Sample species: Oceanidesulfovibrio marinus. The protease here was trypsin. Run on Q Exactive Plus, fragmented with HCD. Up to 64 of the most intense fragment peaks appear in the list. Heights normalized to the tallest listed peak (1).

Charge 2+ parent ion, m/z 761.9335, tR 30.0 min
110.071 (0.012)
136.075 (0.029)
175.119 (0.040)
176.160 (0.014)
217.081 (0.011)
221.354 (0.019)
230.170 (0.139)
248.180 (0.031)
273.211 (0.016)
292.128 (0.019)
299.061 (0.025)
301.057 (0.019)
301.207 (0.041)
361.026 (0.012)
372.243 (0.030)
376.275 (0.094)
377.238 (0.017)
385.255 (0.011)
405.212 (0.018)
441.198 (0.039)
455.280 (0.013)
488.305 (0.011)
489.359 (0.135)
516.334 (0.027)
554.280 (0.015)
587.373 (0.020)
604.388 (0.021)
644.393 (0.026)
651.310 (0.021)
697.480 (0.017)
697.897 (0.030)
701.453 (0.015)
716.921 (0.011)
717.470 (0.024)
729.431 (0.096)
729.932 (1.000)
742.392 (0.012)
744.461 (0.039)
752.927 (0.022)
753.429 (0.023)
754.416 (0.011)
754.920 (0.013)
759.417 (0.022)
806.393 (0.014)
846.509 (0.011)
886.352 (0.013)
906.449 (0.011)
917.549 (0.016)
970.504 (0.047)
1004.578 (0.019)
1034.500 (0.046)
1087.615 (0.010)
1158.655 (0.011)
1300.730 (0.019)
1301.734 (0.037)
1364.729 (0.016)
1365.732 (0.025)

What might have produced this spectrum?
(+229.16)-AAM(+15.99)SAEIDLK(+229.16) [99%]

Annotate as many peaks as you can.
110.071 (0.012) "n/a"
136.075 (0.029) "n/a"
175.119 (0.040) "n/a"
176.160 (0.014) "n/a"
217.081 (0.011) "n/a"
221.354 (0.019) "n/a"
230.170 (0.139) "intact tag"
248.180 (0.031) "n/a"
273.211 (0.016) "a1"
292.128 (0.019) "n/a"
299.061 (0.025) "n/a"
301.057 (0.019) "n/a"
301.207 (0.041) "b1"
361.026 (0.012) "n/a"
372.243 (0.030) "b2"
376.275 (0.094) "y1"
377.238 (0.017) "n/a"
385.255 (0.011) "n/a"
405.212 (0.018) "n/a"
441.198 (0.039) "n/a"
455.280 (0.013) "b3-CH4SO"
488.305 (0.011) "n/a"
489.359 (0.135) "y2"
516.334 (0.027) "n/a"
554.280 (0.015) "n/a"
587.373 (0.020) "n/a"
604.388 (0.021) "y3"
644.393 (0.026) "n/a"
651.310 (0.021) "n/a"
697.480 (0.017) "n/a"
697.897 (0.030) "n/a"
701.453 (0.015) "n/a"
716.921 (0.011) "n/a"
717.470 (0.024) "y4"
729.431 (0.096) "n/a"
729.932 (1.000) "parent-CH4SO++"
742.392 (0.012) "b6-CH4SO"
744.461 (0.039) "n/a"
752.927 (0.022) "parent-H2O++"
753.429 (0.023) "parent-H2O++ M+1"
754.416 (0.011) "n/a"
754.920 (0.013) "n/a"
759.417 (0.022) "n/a"
806.393 (0.014) "b6"
846.509 (0.011) "y5"
886.352 (0.013) "n/a"
906.449 (0.011) "n/a"
917.549 (0.016) "y6"
970.504 (0.047) "b8-CH4SO"
1004.578 (0.019) "y7"
1034.500 (0.046) "b8"
1087.615 (0.010) "y8-CH4SO"
1158.655 (0.011) "y9-CH4SO"
1300.730 (0.019) "n/a"
1301.734 (0.037) "n/a"
1364.729 (0.016) "n/a"
1365.732 (0.025) "n/a"

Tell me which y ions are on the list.
y1, y2, y3, y4, y5, y6 and y7.

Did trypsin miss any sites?
No missed sites.

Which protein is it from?
TolC family protein (DQK91_16945, A0A6P1ZGU8), residues 479 to 488; it is shared, with other genes numbering 1.